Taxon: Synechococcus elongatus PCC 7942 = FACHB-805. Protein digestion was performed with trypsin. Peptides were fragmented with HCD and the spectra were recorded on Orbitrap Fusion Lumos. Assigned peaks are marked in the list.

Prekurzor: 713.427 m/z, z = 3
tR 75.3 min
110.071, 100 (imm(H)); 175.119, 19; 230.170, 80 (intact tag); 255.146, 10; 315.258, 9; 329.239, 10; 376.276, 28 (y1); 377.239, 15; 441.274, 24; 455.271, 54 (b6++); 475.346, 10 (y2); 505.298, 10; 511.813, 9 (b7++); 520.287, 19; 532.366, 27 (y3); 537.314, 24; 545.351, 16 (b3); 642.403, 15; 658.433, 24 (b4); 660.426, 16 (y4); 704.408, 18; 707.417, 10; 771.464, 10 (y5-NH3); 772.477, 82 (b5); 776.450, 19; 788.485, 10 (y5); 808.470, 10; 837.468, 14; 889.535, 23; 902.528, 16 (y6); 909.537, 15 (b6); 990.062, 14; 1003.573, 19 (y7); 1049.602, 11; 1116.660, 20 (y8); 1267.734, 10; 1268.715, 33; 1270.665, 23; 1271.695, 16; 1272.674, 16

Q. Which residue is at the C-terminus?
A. Residue: lysine (K).

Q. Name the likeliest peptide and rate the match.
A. (tmt)-TTLLNHILTNQQGVK(tmt)
Posterior probability: 99%
Another precursor seems to contribute: (tmt)-FQLTGIPPAPR (2+, m/z 713.42): 175.119 [y1], 505.298 [b2], 537.314 [y5], 707.417 [y7], 776.450 [b5], 808.470 [y8], 889.535 [b6], 1049.602 [y10]